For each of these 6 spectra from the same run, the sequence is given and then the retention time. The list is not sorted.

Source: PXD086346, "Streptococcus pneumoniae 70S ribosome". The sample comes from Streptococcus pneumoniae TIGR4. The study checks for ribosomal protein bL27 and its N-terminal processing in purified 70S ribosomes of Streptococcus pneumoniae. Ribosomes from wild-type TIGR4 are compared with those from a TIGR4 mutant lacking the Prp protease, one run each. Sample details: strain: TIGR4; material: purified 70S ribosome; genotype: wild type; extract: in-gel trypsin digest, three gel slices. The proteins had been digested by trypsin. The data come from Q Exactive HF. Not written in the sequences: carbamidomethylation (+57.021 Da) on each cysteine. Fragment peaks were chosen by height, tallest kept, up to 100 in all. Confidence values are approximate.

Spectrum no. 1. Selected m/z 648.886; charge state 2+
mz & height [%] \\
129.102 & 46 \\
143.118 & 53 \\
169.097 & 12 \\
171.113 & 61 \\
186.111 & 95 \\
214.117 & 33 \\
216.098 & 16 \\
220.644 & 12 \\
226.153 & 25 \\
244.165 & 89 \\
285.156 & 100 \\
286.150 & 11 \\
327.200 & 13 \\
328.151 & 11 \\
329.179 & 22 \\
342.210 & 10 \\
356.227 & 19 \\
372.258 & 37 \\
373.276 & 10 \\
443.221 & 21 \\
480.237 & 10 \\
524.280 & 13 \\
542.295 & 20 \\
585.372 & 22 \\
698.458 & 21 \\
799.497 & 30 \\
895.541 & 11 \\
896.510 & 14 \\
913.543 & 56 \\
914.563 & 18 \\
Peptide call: VANVNTINVKPK
Reliability: near certain, 99%
Fragment ions: 244.165 = y2, 372.258 = y3, 585.372 = y5, 698.458 = y6, 799.497 = y7, 913.543 = y8, 171.113 = b2, 285.156 = b3, 129.102 = y1-18, 226.153 = y2-18, 895.541 = y8-18, 896.510 = y8-17, 143.118 = a2, 214.117 = internal NV, 216.098 = internal NT, 327.200 = internal INV, 329.179 = internal NTI
RT (min): 40.5

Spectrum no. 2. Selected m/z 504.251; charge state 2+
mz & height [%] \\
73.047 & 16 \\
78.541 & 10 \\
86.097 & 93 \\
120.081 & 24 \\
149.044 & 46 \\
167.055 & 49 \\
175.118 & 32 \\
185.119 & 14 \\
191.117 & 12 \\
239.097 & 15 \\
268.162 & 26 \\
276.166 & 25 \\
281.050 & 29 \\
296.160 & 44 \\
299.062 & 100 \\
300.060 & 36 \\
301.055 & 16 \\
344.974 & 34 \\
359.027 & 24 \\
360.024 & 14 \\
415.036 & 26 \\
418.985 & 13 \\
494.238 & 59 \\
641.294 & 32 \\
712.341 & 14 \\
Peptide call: [-17.0265]-QAIAFGFDR
Reliability: very likely, 90%
Lower-ranked matches: [-17.0265]-QALAFGFDR (long shot, 10%)
Mass alone cannot separate the I and L versions.
Fragment ions under the best match: 175.118 = y1, 494.238 = y4, 641.294 = y5, 712.341 = y6, 296.160 = b3, 268.162 = a3, 86.097 = imm(L/I), 120.081 = imm(F)
RT (min): 69.2

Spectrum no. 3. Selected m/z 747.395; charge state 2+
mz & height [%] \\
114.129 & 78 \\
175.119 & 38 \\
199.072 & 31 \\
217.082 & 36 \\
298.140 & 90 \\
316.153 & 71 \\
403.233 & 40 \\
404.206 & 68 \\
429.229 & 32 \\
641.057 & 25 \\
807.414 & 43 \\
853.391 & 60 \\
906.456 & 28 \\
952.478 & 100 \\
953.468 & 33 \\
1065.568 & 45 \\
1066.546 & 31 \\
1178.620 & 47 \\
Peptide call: DTVLLVEEYGVTR
Reliability: near certain, 99%
Fragment ions: 175.119 = y1, 853.391 = y7, 952.478 = y8, 1065.568 = y9, 1178.620 = y10, 217.082 = b2, 316.153 = b3, 429.229 = b4, 199.072 = b2-18, 298.140 = b3-18
RT (min): 68.1

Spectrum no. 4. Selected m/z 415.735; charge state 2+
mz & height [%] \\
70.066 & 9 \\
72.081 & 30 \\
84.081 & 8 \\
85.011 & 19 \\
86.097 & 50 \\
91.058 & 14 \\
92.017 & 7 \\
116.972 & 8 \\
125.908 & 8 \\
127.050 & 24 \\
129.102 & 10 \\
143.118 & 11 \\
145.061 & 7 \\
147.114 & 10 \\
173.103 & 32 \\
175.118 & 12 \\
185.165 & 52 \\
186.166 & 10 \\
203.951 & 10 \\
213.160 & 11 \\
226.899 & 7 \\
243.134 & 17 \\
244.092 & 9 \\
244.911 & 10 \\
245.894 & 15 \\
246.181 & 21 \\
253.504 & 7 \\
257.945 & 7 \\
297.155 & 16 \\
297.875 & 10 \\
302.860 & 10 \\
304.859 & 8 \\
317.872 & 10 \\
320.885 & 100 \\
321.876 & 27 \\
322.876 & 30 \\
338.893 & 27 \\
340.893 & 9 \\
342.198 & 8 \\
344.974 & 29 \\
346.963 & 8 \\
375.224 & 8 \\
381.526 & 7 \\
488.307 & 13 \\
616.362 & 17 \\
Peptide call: GDAVIEVK
Reliability: near certain, 98%
Fragment ions: 147.114 = y1, 246.181 = y2, 375.224 = y3, 488.307 = y4, 244.092 = b3, 129.102 = y1-18, 145.061 = a2, 72.081 = imm(V), 84.081 = imm(K-17), 86.097 = imm(L/I)
RT (min): 21.7

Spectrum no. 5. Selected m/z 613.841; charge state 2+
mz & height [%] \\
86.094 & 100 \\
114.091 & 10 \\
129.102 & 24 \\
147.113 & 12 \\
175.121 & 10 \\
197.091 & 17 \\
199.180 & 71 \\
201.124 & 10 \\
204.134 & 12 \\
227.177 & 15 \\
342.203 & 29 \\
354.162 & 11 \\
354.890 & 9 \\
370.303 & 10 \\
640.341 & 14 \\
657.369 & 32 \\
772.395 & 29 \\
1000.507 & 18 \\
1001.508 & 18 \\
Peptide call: LIDIDQSPIGR
Reliability: near certain, 99%
Fragment ions: 175.121 = y1, 657.369 = y6, 772.395 = y7, 1000.507 = y9, 227.177 = b2, 342.203 = b3, 640.341 = y6-17, 199.180 = a2, 1001.508 = y9 isotope
RT (min): 59.5

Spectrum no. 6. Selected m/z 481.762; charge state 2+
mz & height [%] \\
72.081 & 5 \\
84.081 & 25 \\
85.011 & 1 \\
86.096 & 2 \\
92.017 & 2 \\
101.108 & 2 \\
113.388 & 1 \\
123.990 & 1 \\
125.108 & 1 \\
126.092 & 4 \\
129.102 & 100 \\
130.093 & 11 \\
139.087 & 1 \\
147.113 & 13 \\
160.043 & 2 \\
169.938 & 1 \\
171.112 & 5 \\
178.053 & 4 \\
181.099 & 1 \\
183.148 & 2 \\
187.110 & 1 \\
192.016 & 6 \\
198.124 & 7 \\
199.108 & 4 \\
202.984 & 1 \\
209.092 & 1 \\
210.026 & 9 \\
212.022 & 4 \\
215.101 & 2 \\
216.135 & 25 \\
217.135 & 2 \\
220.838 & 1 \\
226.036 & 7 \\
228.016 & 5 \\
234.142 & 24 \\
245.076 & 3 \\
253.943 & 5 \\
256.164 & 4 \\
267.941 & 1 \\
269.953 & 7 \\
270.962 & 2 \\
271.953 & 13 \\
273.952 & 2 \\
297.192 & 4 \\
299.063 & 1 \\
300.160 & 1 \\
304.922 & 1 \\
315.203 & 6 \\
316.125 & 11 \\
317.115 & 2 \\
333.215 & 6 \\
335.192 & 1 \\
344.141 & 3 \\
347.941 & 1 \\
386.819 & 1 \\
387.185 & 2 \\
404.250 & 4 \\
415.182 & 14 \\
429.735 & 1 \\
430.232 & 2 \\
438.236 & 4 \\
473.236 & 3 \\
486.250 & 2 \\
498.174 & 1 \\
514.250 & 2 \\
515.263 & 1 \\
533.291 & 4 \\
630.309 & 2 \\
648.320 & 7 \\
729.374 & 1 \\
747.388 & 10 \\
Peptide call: SKVDEAVSK
Reliability: near certain, 99%
Fragment ions: 147.113 = y1, 234.142 = y2, 333.215 = y3, 404.250 = y4, 533.291 = y5, 648.320 = y6, 747.388 = y7, 216.135 = b2, 315.203 = b3, 430.232 = b4, 630.309 = b6, 729.374 = b7, 129.102 = y1-18, 429.735 = y8-17^2+, 198.124 = b2-18, 199.108 = b2-17, 297.192 = b3-18, 387.185 = internal EAVS, 415.182 = internal VDEA, 72.081 = imm(V), 84.081 = imm(K-17), 101.108 = imm(K)
RT (min): 13.1